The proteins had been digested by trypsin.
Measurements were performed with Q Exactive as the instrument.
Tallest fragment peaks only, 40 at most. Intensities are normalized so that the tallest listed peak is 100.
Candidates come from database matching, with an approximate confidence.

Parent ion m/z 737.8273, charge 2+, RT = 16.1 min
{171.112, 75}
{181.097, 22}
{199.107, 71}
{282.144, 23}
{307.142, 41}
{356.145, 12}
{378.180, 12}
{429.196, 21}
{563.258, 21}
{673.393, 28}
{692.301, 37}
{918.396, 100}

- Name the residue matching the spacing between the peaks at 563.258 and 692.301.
  Peak-to-peak difference 129.043; matches glutamate (E), residue mass 129.043.

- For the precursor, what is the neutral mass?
  That works out to 1473.640 Da: (m/z − 1.00728) × 2.

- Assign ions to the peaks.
  y2 +C(cam)K (307.142), y3 +A (378.180), y5 +GQ (563.258), y6 +E (692.301), y8 +PE (918.396), b2 +TP (199.107), b4 +TE (429.196), b2-H2O (181.097), b3-H2O (282.144), a2 (171.112), internal PEE (356.145)

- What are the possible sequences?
  TPTEQPEEGQAC(cam)K [0.99]

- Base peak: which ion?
  The peak at m/z 918.396 comes from y8, that is, the last 8 residues (PEEGQACK), charge 1+.

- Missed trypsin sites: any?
  None present.

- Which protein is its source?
  Apolipoprotein B receptor (APOBR, A0A9L0TJI5), residues 490 to 502.

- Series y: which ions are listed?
  y2, y3, y5, y6 and y8.